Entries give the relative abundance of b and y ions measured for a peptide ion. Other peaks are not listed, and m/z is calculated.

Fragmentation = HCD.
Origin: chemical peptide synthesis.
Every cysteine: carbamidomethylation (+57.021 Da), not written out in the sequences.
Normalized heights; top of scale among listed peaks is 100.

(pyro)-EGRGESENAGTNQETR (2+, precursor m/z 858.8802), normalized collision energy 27
BEGIN PEAKS
175.119(23) [y1]
276.167(100) [y2]
325.162(17) [b3]
405.209(5) [y3]
511.226(23) [b5]
533.268(10) [y4]
598.258(6) [b6]
647.311(8) [y5]
727.301(24) [b7]
748.358(5) [y6]
774.854(3) [y14²⁺]
805.380(23) [y7]
841.344(24) [b8]
876.417(17) [y8]
912.381(12) [b9]
969.402(4) [b10]
990.460(24) [y9]
1070.450(4) [b11]
1119.503(4) [y10]
1184.493(5) [b12]
1206.535(19) [y11]
1392.599(8) [y13]
1441.594(40) [b14]
1542.641(5) [b15]
END PEAKS

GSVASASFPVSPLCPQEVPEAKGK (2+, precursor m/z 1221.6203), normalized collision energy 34
BEGIN PEAKS
204.134(5) [y2]
244.129(5) [b3]
315.166(10) [b4]
332.229(11) [y3]
402.198(7) [b5]
403.266(14) [y4]
473.235(5) [b6]
532.309(2) [y5]
560.267(5) [b7]
629.362(100) [y6]
726.879(5) [y13²⁺]
728.430(19) [y7]
770.395(7) [y14²⁺]
857.473(6) [y8]
868.456(11) [y16²⁺]
941.990(4) [y17²⁺]
985.531(2) [y9]
990.489(3) [b11]
1082.584(50) [y10]
1242.615(13) [y11]
1355.699(3) [y12]
1452.752(40) [y13]
1539.784(16) [y14]
1638.852(4) [y15]
1735.905(41) [y16]
1882.973(4) [y17]
END PEAKS

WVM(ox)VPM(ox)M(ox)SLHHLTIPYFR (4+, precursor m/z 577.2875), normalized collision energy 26
BEGIN PEAKS
286.155(11) [b2]
291.655(56) [y4²⁺]
322.187(2) [y2]
348.197(1) [y5²⁺]
433.190(12) [b3]
485.251(9) [y3]
523.793(5) [y8²⁺]
532.259(29) [b4]
537.921(9) [b13³⁺]
582.303(100) [y4]
592.297(30) [y14³⁺]
625.320(4) [y15³⁺]
629.312(2) [b5]
648.864(2) [y10²⁺]
674.332(12) [y16³⁺]
692.380(8) [y11²⁺]
695.388(8) [y5]
699.312(6) [b11²⁺]
707.354(8) [y17³⁺]
765.898(15) [y12²⁺]
796.435(8) [y6]
806.378(13) [b13²⁺]
862.920(2) [b14²⁺]
887.942(27) [y14²⁺]
909.519(2) [y7]
1046.578(1) [y8]
END PEAKS

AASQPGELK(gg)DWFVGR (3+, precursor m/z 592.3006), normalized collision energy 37
BEGIN PEAKS
143.081(46) [b2]
175.119(21) [y1]
230.114(11) [b3]
232.140(47) [y2]
331.209(44) [y3]
358.172(8) [b4]
478.277(63) [y4]
511.264(5) [y7²⁺]
512.246(12) [b6]
556.273(2) [b10²⁺]
567.806(6) [y8²⁺]
632.328(2) [y9²⁺]
660.838(3) [y10²⁺]
664.357(100) [y5]
709.365(75) [y11²⁺]
754.373(20) [b8]
779.383(96) [y6]
1021.521(41) [y7]
1134.605(24) [y8]
1263.648(9) [y9]
1320.670(20) [y10]
1417.722(20) [y11]
END PEAKS